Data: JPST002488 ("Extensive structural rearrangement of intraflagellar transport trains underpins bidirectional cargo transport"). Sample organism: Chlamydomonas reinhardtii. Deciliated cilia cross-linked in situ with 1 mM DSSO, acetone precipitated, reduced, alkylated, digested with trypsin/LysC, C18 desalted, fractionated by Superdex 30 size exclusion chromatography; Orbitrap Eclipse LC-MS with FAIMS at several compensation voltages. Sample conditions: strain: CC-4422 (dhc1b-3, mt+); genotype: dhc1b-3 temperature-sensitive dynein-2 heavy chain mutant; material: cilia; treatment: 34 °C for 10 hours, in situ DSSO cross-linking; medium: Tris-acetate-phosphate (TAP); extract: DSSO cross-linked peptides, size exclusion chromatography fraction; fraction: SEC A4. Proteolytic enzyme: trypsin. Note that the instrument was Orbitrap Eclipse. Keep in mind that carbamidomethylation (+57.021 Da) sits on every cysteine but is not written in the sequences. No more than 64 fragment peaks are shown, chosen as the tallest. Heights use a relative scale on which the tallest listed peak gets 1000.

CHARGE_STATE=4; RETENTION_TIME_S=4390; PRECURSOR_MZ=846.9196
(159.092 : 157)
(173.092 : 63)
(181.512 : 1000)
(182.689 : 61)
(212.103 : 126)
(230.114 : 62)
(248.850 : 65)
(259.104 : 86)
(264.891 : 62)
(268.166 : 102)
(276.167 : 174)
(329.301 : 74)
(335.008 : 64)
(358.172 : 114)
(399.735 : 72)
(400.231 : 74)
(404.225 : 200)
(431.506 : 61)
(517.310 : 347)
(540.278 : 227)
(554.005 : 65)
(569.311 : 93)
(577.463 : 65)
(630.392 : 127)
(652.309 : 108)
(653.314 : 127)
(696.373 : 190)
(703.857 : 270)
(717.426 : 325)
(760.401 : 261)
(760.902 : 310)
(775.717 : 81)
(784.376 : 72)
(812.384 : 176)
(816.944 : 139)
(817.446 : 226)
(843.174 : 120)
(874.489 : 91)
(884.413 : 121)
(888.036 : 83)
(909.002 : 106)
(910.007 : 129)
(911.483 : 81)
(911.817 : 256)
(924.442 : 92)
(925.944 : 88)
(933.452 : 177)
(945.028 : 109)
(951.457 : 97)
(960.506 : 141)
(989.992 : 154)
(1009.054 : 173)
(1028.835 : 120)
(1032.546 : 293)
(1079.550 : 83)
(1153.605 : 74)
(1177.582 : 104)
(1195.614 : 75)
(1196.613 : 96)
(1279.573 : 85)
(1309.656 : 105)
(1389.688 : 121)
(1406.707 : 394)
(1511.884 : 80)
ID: ATLGMLPQAHTCDNLLELPNYWESLLQTR - good
Modifications: only the fixed ones
Elemental formula: C149H234N40O46S2
Error: -4.4 ppm
Backbone bonds with an ion: 12 of 28
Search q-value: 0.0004
Protein: HECT-type E3 ubiquitin transferase (CHLRE_12g548100v5, A0A2K3D6D9)
Position in protein: 702-730
Species: Chlamydomonas reinhardtii
Order not shown by the fragments: A1-T2, L3-L15, L16-E17, W22-E23, T28-R29
Fragment ions: 159.092: imm W, 173.092: b2, 212.103: internal PN, 230.114: internal QT, 268.166: b3-H2O, 276.167: y2, 404.225: y3, 517.310: y4, 569.311: b6-H2O, 630.392: y5, 703.857: y11²⁺, 717.426: y6, 760.401: y12²⁺, 760.902: y12²⁺+i, 812.384: b15²⁺, 924.442: b17-H2O²⁺, 933.452: b17²⁺, 989.992: b18²⁺, 1032.546: y8, 1195.614: y9, 1196.613: y9+i, 1309.656: y10, 1389.688: y11-NH3, 1406.707: y11